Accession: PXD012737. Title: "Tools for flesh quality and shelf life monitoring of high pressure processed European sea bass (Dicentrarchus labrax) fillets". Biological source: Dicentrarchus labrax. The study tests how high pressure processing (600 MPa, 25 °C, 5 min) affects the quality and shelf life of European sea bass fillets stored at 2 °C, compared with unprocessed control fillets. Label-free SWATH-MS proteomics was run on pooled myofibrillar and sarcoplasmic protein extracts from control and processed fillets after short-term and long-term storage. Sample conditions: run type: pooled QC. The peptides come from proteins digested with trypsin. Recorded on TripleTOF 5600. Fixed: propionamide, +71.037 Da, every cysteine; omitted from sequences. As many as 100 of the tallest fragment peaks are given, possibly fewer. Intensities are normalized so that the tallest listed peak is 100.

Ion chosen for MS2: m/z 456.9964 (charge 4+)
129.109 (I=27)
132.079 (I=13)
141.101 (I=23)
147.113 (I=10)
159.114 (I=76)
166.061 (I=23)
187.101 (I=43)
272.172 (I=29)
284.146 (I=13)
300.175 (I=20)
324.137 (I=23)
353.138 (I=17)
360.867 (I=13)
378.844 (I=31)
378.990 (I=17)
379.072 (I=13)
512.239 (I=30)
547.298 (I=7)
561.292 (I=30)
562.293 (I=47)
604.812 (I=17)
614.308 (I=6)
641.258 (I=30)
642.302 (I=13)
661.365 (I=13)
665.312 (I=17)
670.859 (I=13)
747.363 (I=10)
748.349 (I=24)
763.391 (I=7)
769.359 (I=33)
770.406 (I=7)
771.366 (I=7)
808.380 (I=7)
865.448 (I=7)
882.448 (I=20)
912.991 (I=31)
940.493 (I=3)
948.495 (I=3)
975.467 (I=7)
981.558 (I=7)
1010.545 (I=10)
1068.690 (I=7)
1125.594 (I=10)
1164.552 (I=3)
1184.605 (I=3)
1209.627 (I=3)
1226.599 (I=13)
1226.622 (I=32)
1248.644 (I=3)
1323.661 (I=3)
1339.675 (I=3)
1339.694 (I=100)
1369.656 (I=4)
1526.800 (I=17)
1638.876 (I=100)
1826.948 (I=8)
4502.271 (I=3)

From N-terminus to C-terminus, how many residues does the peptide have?
A total of 14 residues.

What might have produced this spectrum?
SVLWLTDKLKECYR
Match confidence: confident

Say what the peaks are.
a2 159.11
y9-H2O 2+ 604.81
y4 641.26
y11 2+ 763.39
y5 769.36
y6 882.45
p 2+ 912.99
y7 1010.55
y8 1125.59
y9 1226.62
y10 1339.69
y12 1638.88

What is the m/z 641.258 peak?
What appears at m/z 641.258 is y4, namely the last 4 residues (ECYR), charge 1+.

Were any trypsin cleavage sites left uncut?
Yes, 2: after K8 and K10.